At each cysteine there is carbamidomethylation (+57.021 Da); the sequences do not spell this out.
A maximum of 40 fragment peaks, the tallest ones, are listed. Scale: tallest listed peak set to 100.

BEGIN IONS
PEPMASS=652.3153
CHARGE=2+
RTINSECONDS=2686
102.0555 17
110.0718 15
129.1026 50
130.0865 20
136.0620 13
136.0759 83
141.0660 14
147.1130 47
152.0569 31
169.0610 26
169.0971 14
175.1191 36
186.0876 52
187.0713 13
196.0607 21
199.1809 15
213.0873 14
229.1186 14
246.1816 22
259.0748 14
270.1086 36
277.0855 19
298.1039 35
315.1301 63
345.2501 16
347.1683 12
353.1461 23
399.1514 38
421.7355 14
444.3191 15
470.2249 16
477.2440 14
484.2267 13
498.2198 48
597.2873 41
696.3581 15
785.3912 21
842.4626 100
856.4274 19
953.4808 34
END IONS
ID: ANEM(ox)PGDEVVVK
How sure: 99%
Next best: nothing close
Chemical formula: C54H90N14O21S
Precursor error: +2.7 ppm
Intensity explained: 57%
Bonds covered: 7 of 11
Observed mass: 1302.616 Da
Order not shown by the fragments: A1-N2, P5-E8
Labelled peaks: 147.1130: y(1), 246.1816: y(2), 345.2501: y(3), 444.3191: y(4), 842.4626: y(8), 421.7355: y(8)(2+), 186.0876: b(2), 315.1301: b(3), 129.1026: y(1)-H2O, 130.0865: y(1)-NH3, 169.0610: b(2)-NH3, 298.1039: b(3)-NH3, 270.1086: int PGD, 399.1514: int PGDE, 498.2198: int PGDEV, 597.2873: int PGDEVV, 102.0555: imm E

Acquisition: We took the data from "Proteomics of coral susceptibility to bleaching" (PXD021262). The study asks how coral proteomes relate to susceptibility to thermal bleaching. Colonies of Montipora capitata were split in half; one half was heated to 30°C to induce bleaching while the other stayed at ambient 25°C, and samples were taken before bleaching and at time points through recovery. Conditions of this sample: organism: Montipora capitata; material: coral tissue and skeletal matrix. Proteolysis: trypsin. For these measurements the instrument was Q Exactive and fragmentation was done by HCD.